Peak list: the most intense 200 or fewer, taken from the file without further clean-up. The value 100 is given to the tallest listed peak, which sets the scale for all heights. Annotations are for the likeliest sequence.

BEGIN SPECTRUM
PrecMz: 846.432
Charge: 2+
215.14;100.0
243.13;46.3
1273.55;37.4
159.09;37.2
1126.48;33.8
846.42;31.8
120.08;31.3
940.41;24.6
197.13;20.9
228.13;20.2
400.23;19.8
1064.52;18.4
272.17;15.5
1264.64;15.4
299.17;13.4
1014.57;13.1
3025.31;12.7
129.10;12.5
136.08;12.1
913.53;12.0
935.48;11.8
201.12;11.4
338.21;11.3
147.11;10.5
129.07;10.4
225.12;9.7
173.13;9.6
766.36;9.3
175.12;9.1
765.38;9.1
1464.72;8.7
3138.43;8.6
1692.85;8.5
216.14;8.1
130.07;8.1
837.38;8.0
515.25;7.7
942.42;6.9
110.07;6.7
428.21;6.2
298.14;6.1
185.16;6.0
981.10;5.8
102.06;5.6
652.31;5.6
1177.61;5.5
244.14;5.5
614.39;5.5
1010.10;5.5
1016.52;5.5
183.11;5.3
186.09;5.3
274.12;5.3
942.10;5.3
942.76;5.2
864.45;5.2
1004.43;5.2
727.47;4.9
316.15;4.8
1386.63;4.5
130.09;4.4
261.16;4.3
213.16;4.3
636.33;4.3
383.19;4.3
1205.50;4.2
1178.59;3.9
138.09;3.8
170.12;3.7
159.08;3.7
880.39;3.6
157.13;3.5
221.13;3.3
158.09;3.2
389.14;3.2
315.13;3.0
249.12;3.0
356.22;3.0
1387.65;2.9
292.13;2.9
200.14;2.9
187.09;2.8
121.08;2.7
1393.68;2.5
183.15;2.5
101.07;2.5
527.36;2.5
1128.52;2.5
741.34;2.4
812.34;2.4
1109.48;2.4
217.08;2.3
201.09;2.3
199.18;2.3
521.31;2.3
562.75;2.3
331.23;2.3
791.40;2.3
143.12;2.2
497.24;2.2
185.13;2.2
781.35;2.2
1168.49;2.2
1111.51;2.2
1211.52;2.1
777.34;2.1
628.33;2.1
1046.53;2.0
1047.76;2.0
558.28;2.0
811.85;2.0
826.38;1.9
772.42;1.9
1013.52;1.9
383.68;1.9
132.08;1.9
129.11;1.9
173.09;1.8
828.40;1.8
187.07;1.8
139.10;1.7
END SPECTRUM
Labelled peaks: {"147.11": "y1 +K", "261.16": "y2 +N", "521.31": "y4 +FI", "636.33": "y5 +D", "765.38": "y6 +E", "864.45": "y7 +V", "935.48": "y8 +A", "1064.52": "y9 +E", "1177.61": "y10 +L", "1264.64": "y11 +S", "1393.68": "y12 +E", "1464.72": "y13 +A", "228.13": "b2 +IN", "299.17": "b3 +A", "428.21": "b4 +E", "515.25": "b5 +S", "628.33": "b6 +L", "828.40": "b8 +EA", "129.10": "y1-H2O", "130.09": "y1-NH3", "1046.53": "y9-H2O", "497.24": "b5-H2O", "200.14": "a2", "102.06": "immonium E", "120.08": "immonium F", "121.08": "immonium F M+1"}
Interpretation: INAESLEAVEDFINK (prob. 0.99)
Calculated monoisotopic mass: 1690.8414 Da
Explained intensity: 22%
Backbone bonds with an ion: 12 of 14
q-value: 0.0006
Observed mass: 1690.849 Da
Order not shown by the fragments: I1-N2, F12-I13

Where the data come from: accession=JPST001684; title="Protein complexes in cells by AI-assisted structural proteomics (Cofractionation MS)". The sample was obtained from Bacillus subtilis subsp. subtilis str. 168. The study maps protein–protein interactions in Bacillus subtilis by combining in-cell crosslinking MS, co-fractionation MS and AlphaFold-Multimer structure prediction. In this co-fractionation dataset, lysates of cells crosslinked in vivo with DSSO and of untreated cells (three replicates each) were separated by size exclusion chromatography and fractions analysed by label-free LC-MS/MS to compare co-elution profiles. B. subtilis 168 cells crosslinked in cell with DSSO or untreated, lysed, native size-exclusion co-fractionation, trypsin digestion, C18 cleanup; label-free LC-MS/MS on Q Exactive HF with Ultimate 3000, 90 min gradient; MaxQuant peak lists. Proteins were cut into peptides with trypsin.